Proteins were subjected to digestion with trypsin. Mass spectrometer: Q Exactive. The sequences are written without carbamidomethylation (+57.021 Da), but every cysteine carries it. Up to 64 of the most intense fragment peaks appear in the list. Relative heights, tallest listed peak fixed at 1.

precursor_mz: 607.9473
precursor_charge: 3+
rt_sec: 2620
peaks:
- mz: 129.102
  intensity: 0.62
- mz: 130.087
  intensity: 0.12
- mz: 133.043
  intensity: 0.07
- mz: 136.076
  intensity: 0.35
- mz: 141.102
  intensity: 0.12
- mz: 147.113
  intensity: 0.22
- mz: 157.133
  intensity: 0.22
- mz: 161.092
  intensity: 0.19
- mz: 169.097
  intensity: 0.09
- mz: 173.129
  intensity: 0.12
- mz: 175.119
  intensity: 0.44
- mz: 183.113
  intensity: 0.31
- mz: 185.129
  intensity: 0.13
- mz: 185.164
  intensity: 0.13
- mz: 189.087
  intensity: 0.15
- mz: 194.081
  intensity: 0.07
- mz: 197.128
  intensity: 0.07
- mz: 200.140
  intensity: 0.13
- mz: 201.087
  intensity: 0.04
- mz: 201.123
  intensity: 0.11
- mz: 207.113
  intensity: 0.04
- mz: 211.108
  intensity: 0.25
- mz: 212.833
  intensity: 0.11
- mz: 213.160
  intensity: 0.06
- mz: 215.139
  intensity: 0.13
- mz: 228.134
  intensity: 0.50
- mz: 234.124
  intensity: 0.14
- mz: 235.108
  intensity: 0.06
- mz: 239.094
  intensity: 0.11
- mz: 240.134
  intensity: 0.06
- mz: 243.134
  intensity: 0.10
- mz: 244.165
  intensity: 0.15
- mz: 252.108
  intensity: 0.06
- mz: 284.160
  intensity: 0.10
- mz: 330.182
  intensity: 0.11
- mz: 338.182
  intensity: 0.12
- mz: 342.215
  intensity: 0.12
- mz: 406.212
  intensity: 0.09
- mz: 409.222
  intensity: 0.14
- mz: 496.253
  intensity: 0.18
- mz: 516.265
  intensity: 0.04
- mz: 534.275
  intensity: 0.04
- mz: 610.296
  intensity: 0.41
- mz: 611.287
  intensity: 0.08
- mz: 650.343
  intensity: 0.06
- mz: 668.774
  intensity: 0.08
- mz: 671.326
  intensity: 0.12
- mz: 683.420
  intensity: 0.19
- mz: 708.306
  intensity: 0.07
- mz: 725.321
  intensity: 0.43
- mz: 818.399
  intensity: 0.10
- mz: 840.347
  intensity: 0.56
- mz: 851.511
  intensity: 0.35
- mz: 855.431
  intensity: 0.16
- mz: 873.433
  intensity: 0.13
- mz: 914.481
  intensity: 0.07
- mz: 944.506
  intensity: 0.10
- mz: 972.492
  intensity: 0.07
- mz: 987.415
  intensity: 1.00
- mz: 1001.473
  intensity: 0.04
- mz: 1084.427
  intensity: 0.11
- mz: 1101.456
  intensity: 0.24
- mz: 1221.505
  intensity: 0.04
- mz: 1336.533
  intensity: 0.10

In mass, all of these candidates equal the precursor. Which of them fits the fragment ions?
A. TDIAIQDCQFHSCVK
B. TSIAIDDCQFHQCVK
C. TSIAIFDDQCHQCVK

Answer B: TSIAIDDCQFHQCVK. How many b and y ions does each candidate match? 2 for A, 10 for B and 8 for C.

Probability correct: 0.99
Explained peaks: {"b9-NH3": 987.415, "y1-H2O": 129.102, "y11++": 725.321, "y1": 147.113, "a2": 161.092, "b2": 189.087, "y5": 671.326, "y1-NH3": 130.087, "y6": 818.399, "b3-H2O": 284.160, "y10": 1336.533, "y3": 406.212, "y10++": 668.774, "Imm-C(cam)": 133.043, "y4": 534.275, "y9": 1221.505}
Probable second peptide in the scan: LNFDDNSAYR (2+), giving y1 175.119, b2 228.134, y2 338.182, y3 409.222, y4 496.253, y5 610.296, y7 840.347, y9 1101.456